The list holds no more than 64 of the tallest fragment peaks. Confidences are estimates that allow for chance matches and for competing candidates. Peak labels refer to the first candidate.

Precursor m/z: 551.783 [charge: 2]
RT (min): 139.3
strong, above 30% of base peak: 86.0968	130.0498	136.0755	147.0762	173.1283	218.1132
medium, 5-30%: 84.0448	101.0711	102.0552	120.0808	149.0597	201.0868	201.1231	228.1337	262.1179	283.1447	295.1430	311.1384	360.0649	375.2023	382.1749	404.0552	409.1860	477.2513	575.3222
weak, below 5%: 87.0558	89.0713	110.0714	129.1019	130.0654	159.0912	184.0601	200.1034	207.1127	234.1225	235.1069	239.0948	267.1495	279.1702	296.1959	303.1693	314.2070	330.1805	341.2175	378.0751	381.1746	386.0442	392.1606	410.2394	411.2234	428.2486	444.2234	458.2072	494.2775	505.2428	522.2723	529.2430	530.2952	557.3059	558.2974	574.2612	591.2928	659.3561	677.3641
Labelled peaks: 147.0762 y1; 218.1132 y2; 381.1746 y3; 201.1231 b2; 314.2070 b3; 428.2486 b4; 575.3222 b5; 130.0498 y1-NH3; 200.1034 y2-H2O; 201.0868 y2-NH3; 296.1959 b3-H2O; 410.2394 b4-H2O; 411.2234 b4-NH3; 557.3059 b5-H2O; 558.2974 b5-NH3; 173.1283 a2; 207.1127 internal YA-CO; 228.1337 internal LN; 234.1225 internal NF-CO; 235.1069 internal YA; 262.1179 internal NF; 267.1495 internal FF-CO; 283.1447 internal FY-CO; 295.1430 internal FF; 311.1384 internal FY; 341.2175 internal LLN; 375.2023 internal LNF; 382.1749 internal FYA; 409.1860 internal NFF; 458.2072 internal FFY; 522.2723 internal LNFF; 529.2430 internal FFYA; 84.0448 imm Q-NH3; 86.0968 imm L/I; 87.0558 imm N; 101.0711 imm Q; 120.0808 imm F; 136.0755 imm Y
Interpretation: SLLNFFYAQ (99%)
Chemical formula: C54H75N11O14 | Theoretical neutral mass: 1101.5495 Da | Explained intensity: 80% | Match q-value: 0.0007 | Protein: Phragmoplastin DRP1C (DRP1C, Q8LF21) | Location: 560-568 | Taxon: Arabidopsis thaliana | Neutral mass: 1101.551 Da | Order taken from the database: S1-L2

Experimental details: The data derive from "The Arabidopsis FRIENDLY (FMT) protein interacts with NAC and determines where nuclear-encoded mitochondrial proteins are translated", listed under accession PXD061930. Sampled organism(s): Arabidopsis thaliana. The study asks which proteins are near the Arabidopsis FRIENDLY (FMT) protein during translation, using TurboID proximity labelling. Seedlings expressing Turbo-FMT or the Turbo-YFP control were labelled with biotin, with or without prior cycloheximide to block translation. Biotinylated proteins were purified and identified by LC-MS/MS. The sample: material: seedlings; time: 8 days growth, 6 h biotin labelling; medium: liquid medium; extract: streptavidin-purified biotinylated proteins, on-bead trypsin digest. The protease here was trypsin. Data acquired on Q Exactive Plus.